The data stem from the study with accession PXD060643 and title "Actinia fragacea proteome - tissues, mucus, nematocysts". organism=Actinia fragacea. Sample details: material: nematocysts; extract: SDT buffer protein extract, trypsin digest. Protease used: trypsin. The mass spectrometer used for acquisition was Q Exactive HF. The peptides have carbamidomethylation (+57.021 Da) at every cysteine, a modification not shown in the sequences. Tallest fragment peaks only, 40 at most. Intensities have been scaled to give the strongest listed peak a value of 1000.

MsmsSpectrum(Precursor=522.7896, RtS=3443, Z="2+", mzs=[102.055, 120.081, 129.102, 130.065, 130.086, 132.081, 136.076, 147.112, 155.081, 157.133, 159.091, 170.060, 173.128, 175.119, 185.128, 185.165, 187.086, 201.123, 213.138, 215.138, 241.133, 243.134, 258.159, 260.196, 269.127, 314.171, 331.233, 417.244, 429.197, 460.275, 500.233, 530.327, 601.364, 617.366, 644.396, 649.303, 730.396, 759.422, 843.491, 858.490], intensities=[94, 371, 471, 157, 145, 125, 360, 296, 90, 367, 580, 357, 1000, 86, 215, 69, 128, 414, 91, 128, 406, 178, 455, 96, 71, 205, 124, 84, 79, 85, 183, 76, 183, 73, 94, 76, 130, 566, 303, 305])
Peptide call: WVDALEAIK
Probability: 99%
PTMs: none | Molecular formula: C49H77N11O14 | Matched intensity: 39% | Bonds covered: 7 of 8 | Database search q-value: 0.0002 | From protein: Ceramide transfer protein-like (LOC116295537, A0A6P8I340)
Annotated peaks:
102.055  E immonium
129.102  y1-H2O
130.086  y1-NH3
147.112  y1
159.091  W immonium
258.159  a2
260.196  y2
314.171  int ALE
331.233  y3
429.197  int DALE
460.275  y4
644.396  y6
759.422  y7
858.490  y8